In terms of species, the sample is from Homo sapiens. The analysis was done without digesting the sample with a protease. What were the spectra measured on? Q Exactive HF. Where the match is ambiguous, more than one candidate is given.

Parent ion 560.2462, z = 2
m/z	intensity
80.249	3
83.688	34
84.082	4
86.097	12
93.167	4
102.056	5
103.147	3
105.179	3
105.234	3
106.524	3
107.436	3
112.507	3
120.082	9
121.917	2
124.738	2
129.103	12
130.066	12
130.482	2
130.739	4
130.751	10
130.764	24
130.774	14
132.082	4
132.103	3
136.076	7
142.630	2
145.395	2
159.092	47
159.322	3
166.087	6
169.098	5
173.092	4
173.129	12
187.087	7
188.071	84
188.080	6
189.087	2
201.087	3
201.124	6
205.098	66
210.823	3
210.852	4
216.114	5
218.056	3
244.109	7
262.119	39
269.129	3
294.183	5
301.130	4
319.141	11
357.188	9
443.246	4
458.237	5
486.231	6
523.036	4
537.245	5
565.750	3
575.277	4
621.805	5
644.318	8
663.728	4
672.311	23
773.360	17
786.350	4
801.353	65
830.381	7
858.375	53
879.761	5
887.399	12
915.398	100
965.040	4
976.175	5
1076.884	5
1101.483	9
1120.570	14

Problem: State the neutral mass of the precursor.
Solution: 1118.478 Da. Working: subtract the proton mass 1.00728 from the m/z, then multiply by 2.

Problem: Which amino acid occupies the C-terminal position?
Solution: Tryptophan, written W.

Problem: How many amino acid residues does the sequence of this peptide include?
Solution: 9 residues in total.

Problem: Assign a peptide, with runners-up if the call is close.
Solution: AEREWEGGW
Est. probability: 0.99

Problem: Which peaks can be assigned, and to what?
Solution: b8 (915.398), y1 (205.098), b6 (801.353), b7 (858.375), imm(W) (159.092), y2 (262.119), b5 (672.311), a6 (773.360), a8 (887.399), y3 (319.141), b3 (357.188), a5 (644.318), y1-H2O (187.087), y2-H2O (244.109), a7 (830.381), b4 (486.231), imm(E) (102.056), a4 (458.237), a2 (173.092), y3-H2O (301.130), b2 (201.087)

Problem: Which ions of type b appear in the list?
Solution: b2, b3, b4, b5, b6, b7 and b8.

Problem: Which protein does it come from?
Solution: C-type lectin domain family 11 member A (CLEC11A, Q9Y240), residues 25 to 33.

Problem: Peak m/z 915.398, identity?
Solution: m/z 915.398, ion b8, the first 8 residues (AEREWEGG), charge 1+.